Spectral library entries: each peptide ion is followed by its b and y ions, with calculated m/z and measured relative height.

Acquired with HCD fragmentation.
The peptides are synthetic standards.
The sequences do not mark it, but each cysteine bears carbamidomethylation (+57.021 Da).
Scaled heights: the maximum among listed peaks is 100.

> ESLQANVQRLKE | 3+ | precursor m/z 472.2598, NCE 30
148.060 20 y1; 217.082 7 b2; 273.174 1 y4(2+); 276.155 10 y2; 337.203 3 y5(2+); 386.737 12 y6(2+); 389.239 3 y3; 443.759 24 y7(2+); 479.277 100 y8(2+); 543.307 48 y9(2+)
545.341 10 y4; 599.849 18 y10(2+); 634.359 2 b11(2+); 643.365 10 y11(2+); 673.399 21 y5; 772.468 9 y6; 886.510 8 y7; 957.548 8 y8

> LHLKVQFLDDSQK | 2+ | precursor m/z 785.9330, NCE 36
147.113 13 y1; 251.150 100 b2; 362.203 8 y3; 364.234 33 b3; 477.230 10 y4; 592.257 8 y5; 705.341 8 y6; 852.410 12 y7; 1079.537 15 y9; 1207.632 16 y10
1320.716 14 y11

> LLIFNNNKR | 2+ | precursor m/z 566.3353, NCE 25
175.119 7 y1; 227.175 62 b2; 303.214 1 y2; 323.175 1 y5(2+); 340.259 16 b3; 396.709 19 y6(2+); 417.257 3 y3; 453.251 100 y7(2+); 487.328 2 b4; 509.793 31 y8(2+)
531.300 6 y4; 601.371 1 b5; 645.343 26 y5; 715.414 1 b6; 792.411 67 y6; 905.495 47 y7; 957.552 1 b8; 1018.579 1 y8

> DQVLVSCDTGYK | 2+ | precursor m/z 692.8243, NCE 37
147.113 5 y1; 244.093 100 b2; 310.176 6 y2; 343.161 31 b3; 367.198 10 y3; 456.245 3 b4; 468.245 20 y4; 555.314 1 b5; 583.272 6 y5; 743.303 6 y6
830.335 23 y7; 929.403 15 y8; 1042.487 11 y9; 1141.556 4 y10

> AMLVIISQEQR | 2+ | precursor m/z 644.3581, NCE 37
175.119 37 y1; 203.085 95 b2; 303.178 33 y2; 316.169 77 b3; 415.237 22 b4; 432.220 7 y3; 528.321 2 b5; 560.279 28 y4; 647.311 77 y5; 760.395 94 y6
873.479 100 y7; 972.547 48 y8; 1085.631 26 y9

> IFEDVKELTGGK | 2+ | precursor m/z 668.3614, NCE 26
147.113 6 y1; 204.134 3 y2; 261.156 51 y3; 261.160 51 b2; 362.203 12 y4; 390.202 9 b3; 473.764 10 y9(2+); 475.287 10 y5; 505.229 14 b4; 538.285 49 y10(2+)
538.287 49 b9(2+); 604.330 20 y6; 611.819 100 y11(2+); 732.425 37 y7; 831.493 20 y8; 861.435 3 b7; 946.520 31 y9; 974.519 7 b8; 1075.563 79 y10; 1075.567 79 b9
1189.610 3 b11; 1222.631 14 y11

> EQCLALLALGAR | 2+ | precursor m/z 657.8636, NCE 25
175.119 4 y1; 246.156 6 y2; 258.108 20 b2; 303.178 32 y3; 416.262 31 y4; 418.139 14 b3; 487.299 69 y5; 529.313 13 y10(2+); 531.223 6 b4; 593.342 2 y11(2+)
600.383 70 y6; 602.260 10 b5; 713.467 80 y7; 715.344 7 b6; 784.504 100 y8; 828.428 4 b7; 897.588 36 y9; 899.466 5 b8; 1012.550 2 b9; 1057.619 55 y10

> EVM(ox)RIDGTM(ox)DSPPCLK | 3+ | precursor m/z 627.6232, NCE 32
147.113 15 y1; 229.118 4 b2; 260.197 5 y2; 307.670 19 y5(2+); 420.228 6 y3; 482.217 10 y8(2+); 517.280 27 y4; 532.255 6 b4; 533.239 4 b9(2+); 590.752 3 b10(2+)
614.333 100 y5; 645.339 4 b5; 701.365 36 y6; 753.358 7 y13(2+); 760.366 9 b6; 816.392 41 y7; 817.387 21 b7; 826.876 15 y14(2+); 918.435 8 b8; 963.427 6 y8